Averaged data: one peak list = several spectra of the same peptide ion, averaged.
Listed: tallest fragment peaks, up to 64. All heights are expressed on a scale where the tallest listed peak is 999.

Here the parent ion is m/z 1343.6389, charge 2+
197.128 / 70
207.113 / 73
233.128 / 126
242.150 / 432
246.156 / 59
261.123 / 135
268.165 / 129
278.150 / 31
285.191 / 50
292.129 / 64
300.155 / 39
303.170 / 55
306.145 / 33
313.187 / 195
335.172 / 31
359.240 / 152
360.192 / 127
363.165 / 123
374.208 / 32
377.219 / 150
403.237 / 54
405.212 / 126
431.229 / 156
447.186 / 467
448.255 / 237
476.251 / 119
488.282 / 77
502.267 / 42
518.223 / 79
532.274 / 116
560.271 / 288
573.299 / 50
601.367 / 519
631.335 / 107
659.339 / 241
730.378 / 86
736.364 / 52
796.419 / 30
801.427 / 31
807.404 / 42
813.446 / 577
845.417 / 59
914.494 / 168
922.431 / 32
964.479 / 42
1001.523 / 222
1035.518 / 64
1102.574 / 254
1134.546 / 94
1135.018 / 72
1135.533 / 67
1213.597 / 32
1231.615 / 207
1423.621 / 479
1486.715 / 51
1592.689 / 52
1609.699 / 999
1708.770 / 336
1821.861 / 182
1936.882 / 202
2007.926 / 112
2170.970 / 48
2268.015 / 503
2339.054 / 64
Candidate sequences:
* GLAYAPYADLVW[Dioxidation]CETSTPDLELAR, probability 80%
* GLAYAPYADLVWC[Dioxidation]ETSTPDLELAR, probability 20%
The site of the modification is ambiguous.
Protein match: Isocitrate lyase (aceA, P0A9G6); Position in protein: 276-299; Taxon: Escherichia coli
Fragment ions for the leading candidate: 246.156: y2, 359.240: y3, 488.282: y4, 601.367: y5, 813.446: y7, 914.494: y8, 1001.523: y9, 1102.574: y10, 1231.615: y11, 242.150: b3, 405.212: b4, 476.251: b5, 573.299: b6, 736.364: b7, 807.404: b8, 922.431: b9, 1035.518: b10, 796.419: y7-NH3, 1213.597: y11-H2O, 377.219: a4, 448.255: a5, 300.155: ADL internal, 306.145: AYA internal, 431.229: LVW[Dioxidation] internal, 447.186: PYAD internal, 560.271: PYADL internal, 659.339: PYADLV internal

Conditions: organism=Escherichia coli. The technique used to fragment the peptides was HCD.